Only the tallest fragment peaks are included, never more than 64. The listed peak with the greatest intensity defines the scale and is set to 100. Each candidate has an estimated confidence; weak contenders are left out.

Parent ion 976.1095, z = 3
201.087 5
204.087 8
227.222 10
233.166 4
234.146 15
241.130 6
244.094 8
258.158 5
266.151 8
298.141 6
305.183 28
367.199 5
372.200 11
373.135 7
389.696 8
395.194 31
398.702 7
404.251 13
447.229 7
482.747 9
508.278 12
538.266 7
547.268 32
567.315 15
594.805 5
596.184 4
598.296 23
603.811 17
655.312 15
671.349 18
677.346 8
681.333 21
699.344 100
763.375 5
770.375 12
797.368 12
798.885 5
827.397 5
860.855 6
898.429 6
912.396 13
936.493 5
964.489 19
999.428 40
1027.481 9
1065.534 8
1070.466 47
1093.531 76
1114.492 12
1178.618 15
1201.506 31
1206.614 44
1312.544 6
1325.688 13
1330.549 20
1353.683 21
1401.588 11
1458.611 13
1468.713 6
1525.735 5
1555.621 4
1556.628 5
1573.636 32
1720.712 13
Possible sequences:
* TRNPETPPAELFN[Deamidated]GAEMASDDDYVASK: 0.99
PTMs: deamidation on N13
Theoretical neutral mass: 2925.2974 Da
Mass error: +3.1 ppm
Bond coverage: 22 of 26
Assignments: AE internal = 201.087, y2 = 234.146, b2-NH3 = 241.130, N[Deamidated]GA internal = 244.094, b2 = 258.158, PPA internal = 266.151, PAE internal = 298.141, y3 = 305.183, TPPA internal = 367.199, b3 = 372.200, N[Deamidated]GAE internal = 373.135, b7-H2O++ = 389.696, PPAE internal = 395.194, b7++ = 398.702, y4 = 404.251, b8++ = 447.229, b9++ = 482.747, PPAEL internal = 508.278, b10-H2O++ = 538.266, b10++ = 547.268, y5 = 567.315, b11-H2O++ = 594.805, b5 = 598.296, b11++ = 603.811, a6 = 671.349, b12++ = 677.346, b6-H2O = 681.333, b6 = 699.344, b14++ = 763.375, y7 = 797.368, b15++ = 798.885, y16++ = 860.855, y8 = 912.396, a9 = 936.493, b9 = 964.489, y9 = 999.428, a10 = 1065.534, y10 = 1070.466, b10 = 1093.531, y21++ = 1114.492, a11 = 1178.618, y11 = 1201.506, b11 = 1206.614, y12-H2O = 1312.544, a12 = 1325.688, y12 = 1330.549, b12 = 1353.683, y13 = 1401.588, y14 = 1458.611, b13 = 1468.713, b14 = 1525.735, y15-H2O = 1555.621, y15-H2O M+1 = 1556.628, y15 = 1573.636, y16 = 1720.712

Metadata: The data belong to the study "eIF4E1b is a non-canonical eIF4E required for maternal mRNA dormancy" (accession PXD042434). Organism: Danio rerio. The digesting enzyme was trypsin. The fragments were produced by HCD.